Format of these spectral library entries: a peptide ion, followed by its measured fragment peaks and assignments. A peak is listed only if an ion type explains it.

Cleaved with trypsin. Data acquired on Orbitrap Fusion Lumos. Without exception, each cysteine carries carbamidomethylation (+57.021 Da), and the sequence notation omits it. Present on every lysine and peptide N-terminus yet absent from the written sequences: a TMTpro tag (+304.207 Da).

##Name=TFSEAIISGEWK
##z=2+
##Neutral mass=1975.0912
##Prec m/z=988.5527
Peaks
305.21,28.8 [cleaved tag]
451.32,100.0 [y1]
553.33,23.4 [b2]
637.40,28.1 [y2]
769.40,50.9 [b4]
823.47,21.6 [y4]
840.44,68.5 [b5]
910.50,60.1 [y5]
953.52,62.0 [b6]
979.55,21.6 [parent-H2O++]
1023.58,41.2 [y6]
1066.61,23.5 [b7]
END
ID confidence: confident

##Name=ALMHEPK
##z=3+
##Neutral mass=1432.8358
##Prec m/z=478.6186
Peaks
110.07,54.4 [imm. H]
239.11,2.9 [HE-CO internal]
249.10,2.9 [HE-H2O internal]
267.11,5.1 [HE internal]
269.11,1.2 [MH internal]
274.69,7.4 [y2++]
305.21,5.3 [cleaved tag]
348.26,2.8 [a1]
376.25,17.7 [b1]
379.22,13.1 [b4++]
443.74,6.5 [b5++]
451.32,24.4 [y1]
461.34,3.4 [a2]
489.34,52.6 [b2]
548.37,72.5 [y2]
592.38,10.8 [a3]
620.38,100.0 [b3]
659.40,5.9 [y3-H2O]
677.42,4.0 [y3]
729.44,3.3 [a4]
757.43,5.3 [b4]
814.47,1.1 [y4]
858.49,1.4 [a5]
886.48,2.5 [b5]
END
ID confidence: confident